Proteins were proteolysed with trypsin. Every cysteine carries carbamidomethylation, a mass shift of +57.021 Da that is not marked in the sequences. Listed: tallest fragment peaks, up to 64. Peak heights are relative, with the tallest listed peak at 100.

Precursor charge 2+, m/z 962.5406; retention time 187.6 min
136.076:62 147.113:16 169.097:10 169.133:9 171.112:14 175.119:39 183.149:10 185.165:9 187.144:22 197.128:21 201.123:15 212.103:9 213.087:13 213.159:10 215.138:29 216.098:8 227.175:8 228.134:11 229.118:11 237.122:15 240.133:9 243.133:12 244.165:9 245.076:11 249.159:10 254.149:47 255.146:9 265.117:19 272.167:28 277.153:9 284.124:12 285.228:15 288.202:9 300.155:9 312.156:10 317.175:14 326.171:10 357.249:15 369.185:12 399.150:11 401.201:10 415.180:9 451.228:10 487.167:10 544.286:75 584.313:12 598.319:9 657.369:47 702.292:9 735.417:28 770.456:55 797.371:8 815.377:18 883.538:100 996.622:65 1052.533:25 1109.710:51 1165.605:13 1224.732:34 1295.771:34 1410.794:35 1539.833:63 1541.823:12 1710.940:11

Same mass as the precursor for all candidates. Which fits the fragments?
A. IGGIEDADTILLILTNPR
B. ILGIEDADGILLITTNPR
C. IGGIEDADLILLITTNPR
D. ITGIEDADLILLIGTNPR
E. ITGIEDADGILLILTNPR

D; ITGIEDADLILLIGTNPR.

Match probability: 0.99
Peak labels: 175.119 (y1), 272.167 (y2), 544.286 (y5), 657.369 (y6), 770.456 (y7), 883.538 (y8), 996.622 (y9), 1109.710 (y10), 1224.732 (y11), 1295.771 (y12), 1410.794 (y13), 1539.833 (y14), 215.138 (b2), 815.377 (b8), 255.146 (y2-NH3), 369.185 (y3-NH3), 197.128 (b2-H2O), 254.149 (b3-H2O), 797.371 (b8-H2O), 187.144 (a2), 244.165 (a3), 171.112 (int(GI)), 201.123 (int(DL-CO)), 212.103 (int(NP)), 216.098 (int(TN)), 227.175 (int(LI)), 229.118 (int(DL)), 243.133 (int(IE)), 245.076 (int(ED)), 300.155 (int(GIE)), 401.201 (int(TGIE)), 415.180 (int(GIED))